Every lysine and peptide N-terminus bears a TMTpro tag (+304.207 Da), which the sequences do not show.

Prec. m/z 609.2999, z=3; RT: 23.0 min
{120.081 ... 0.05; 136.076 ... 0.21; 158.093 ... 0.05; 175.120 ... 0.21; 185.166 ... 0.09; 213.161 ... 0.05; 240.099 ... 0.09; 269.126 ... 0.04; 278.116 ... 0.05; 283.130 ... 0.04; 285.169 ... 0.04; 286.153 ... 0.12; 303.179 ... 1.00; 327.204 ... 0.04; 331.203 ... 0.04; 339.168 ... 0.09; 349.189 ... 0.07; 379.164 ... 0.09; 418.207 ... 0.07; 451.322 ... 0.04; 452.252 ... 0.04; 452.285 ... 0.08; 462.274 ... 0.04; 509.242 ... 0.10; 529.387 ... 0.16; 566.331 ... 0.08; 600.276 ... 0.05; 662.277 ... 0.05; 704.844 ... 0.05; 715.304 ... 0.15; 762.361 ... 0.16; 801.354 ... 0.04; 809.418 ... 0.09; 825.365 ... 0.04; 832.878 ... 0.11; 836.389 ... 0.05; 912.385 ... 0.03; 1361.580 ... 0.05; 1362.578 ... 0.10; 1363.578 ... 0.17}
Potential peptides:
  FNQDAQREDDQR (confident)
Modified residues: only the fixed ones | Elemental formula: C68[13C]7H117N23[15N]2O28 | Precursor error: +5.7 ppm | Matched intensity: 53% | Cleavages seen: 7 of 11 | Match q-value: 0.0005 | Precursor neutral mass: 1824.878 Da | Residues the ladder does not order: Q3-D4, A5-R7, E8-D9
Peaks accounted for:
  303.179 y2
  175.120 y1
  762.361 b10^2
  286.153 y2-NH3
  509.242 y8^2
  809.418 b4
  452.285 b1
  566.331 b2
  418.207 y3
  704.844 b9^2
  120.081 imm. F
  662.277 y5
  158.093 y1-NH3
  285.169 y2-H2O
  801.354 y6-NH3

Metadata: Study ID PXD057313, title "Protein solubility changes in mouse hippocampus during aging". Derived from Mus musculus. Conditions of this sample: run type: fraction series; material: hippocampus; fraction: 27. Cleavage enzyme: trypsin. The instrument was Orbitrap Exploris 480, and the fragmentation method was HCD.